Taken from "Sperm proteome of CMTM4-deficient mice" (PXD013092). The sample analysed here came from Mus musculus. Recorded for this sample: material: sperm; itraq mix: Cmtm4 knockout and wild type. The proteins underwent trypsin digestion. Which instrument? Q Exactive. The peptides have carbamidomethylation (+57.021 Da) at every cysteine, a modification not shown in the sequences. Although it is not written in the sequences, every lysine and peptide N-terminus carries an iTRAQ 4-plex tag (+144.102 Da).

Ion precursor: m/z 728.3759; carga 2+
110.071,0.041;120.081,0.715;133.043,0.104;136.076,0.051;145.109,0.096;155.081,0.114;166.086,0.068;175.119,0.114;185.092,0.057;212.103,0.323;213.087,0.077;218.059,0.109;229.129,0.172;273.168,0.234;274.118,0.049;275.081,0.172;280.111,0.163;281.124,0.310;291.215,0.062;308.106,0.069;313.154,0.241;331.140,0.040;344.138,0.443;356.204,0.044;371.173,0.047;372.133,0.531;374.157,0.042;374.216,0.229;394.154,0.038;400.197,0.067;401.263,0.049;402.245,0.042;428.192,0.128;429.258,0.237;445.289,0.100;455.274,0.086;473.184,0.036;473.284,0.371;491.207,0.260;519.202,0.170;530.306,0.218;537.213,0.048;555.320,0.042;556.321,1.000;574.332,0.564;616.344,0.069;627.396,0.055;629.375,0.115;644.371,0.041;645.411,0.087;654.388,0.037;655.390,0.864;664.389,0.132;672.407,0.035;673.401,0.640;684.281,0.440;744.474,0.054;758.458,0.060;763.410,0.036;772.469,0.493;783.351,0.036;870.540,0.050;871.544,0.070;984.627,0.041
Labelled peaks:
- y1, 166.086
- y2, 313.154
- y3, 473.184
- y6, 684.281
- y7, 783.351
- b1, 273.168
- b2, 374.216
- b3, 473.284
- b4, 574.332
- b5, 673.401
- b6, 772.469
- b2-H2O, 356.204
- b3-H2O, 455.274
- b4-H2O, 556.321
- b5-H2O, 655.390
- a3, 445.289
- a6, 744.474
- internal PG, 155.081
- internal PGG, 212.103
- internal GC, 218.059
- internal GGC, 275.081
- internal CF-CO, 280.111
- internal CF, 308.106
- internal PGGC, 372.133
- internal PGGCF, 519.202
- imm. F, 120.081
- imm. C(cam), 133.043
- tag ion, 145.109
Peptide matches: {"QTVTVVPGGCFF": 0.99}
PTMs: only the fixed ones | Elemental formula: C64[13C]3H102N15[15N]O18S | Precursor mass error: +1.6 ppm | Cleavages seen: 9 of 11 | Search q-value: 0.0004 | Precursor neutral mass: 1454.737 Da | Residues whose order the peaks leave open: P7-G9